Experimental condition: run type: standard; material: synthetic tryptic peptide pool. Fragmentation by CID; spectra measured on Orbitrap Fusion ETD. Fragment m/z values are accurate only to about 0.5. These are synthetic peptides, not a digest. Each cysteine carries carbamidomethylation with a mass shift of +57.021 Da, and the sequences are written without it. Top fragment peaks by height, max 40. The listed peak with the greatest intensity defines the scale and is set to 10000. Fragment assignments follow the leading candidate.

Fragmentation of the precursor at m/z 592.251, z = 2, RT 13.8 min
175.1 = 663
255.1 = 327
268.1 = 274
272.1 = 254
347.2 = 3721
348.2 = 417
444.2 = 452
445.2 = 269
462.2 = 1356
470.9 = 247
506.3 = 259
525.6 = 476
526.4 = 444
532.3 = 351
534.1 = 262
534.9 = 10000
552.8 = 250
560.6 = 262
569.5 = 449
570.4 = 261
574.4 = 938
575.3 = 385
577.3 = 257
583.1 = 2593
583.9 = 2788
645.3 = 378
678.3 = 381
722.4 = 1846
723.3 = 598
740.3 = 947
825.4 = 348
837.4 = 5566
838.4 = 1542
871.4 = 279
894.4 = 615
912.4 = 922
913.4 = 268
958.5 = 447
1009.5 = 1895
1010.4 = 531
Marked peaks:
m/z 175.1: y_1
m/z 347.2: y_3
m/z 462.2: y_4
m/z 678.3: y_6
m/z 825.4: y_7
m/z 912.4: y_8
m/z 534.9: y_9++
m/z 506.3: b_4
m/z 722.4: b_6
m/z 837.4: b_7
m/z 1009.5: b_9
m/z 444.2: y_4-H2O
m/z 255.1: b_2-NH3
m/z 583.1: parent-H2O++
m/z 723.3: b_6 13C
m/z 838.4: b_7 13C
m/z 913.4: y_8 13C
m/z 1010.4: b_9 13C
Assignment: DRSFSEN[Deamidated]GDR (firm)
PTMs: deamidation on N7
Calculated mass: 1182.4901 Da
Bonds covered: 7 of 9
Order taken from the database: S5-E6, G8-D9